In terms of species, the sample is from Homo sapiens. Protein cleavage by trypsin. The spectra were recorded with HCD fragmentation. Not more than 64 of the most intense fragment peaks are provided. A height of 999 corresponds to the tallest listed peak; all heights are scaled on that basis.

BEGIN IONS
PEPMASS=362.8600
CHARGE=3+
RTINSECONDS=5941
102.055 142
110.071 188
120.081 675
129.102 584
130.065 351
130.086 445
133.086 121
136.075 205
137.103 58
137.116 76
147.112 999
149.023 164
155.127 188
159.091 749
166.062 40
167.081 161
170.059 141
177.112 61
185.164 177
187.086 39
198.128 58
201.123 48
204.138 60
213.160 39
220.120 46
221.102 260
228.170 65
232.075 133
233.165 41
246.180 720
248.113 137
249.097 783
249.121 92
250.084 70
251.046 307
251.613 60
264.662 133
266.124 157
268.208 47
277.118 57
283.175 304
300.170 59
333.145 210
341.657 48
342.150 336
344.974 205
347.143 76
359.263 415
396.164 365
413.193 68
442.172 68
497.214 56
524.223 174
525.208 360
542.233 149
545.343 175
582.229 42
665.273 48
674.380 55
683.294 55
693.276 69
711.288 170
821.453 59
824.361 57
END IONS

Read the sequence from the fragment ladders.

Precursor neutral mass is 1085.558 Da (m/z 362.8600, charge state 3+).

Stepping through the y ions from the C-terminus, beginning from water plus a proton (19.018):
y1 147.112: +128.094 = K
y2 246.180: +99.068 = V
y3 359.263: +113.083 = L/I
y4 545.343: +186.080 = W
y5 674.380: +129.037 = E
y6 821.453: +147.073 = F
Spacing between the final y ion and MH+: 265.11 = a gap that could be H + Q

Reading the b ions from the N-terminus, with a proton (1.007) as the start:
b2 266.124: +265.117 = a gap that could be H + Q
b3 413.193: +147.069 = F
b4 542.233: +129.040 = E

Combined: <gap 265.117>FEWLVK. These steps give only the mass of each gap. Leu and Ile weigh the same, so both are written L.

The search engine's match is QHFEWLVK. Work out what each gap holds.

265.117 Da is QH, whose residues add up to 265.117.
Whole peptide: calculated 1085.566 Da, measured 1085.558.

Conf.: very likely, 90%
Peak assignments: E immonium (102.06) | H immonium (110.07) | F immonium (120.08) | y1-H2O (129.10) | y1-NH3 (130.09) | y1 (147.11) | W immonium (159.09) | internal-LV-CO (185.16) | internal-LV (213.16) | y2-H2O (228.17) | y2 (246.18) | b2-H2O (248.11) | b2-NH3 (249.10) | internal-FE-CO (249.12) | y4-NH3++ (264.66) | b2 (266.12) | internal-FE (277.12) | internal-WL (300.17) | y3 (359.26) | b3-NH3 (396.16) | b3 (413.19) | b4-H2O (524.22) | b4-NH3 (525.21) | b4 (542.23) | y4 (545.34) | y5 (674.38) | b5-NH3 (711.29) | y6 (821.45)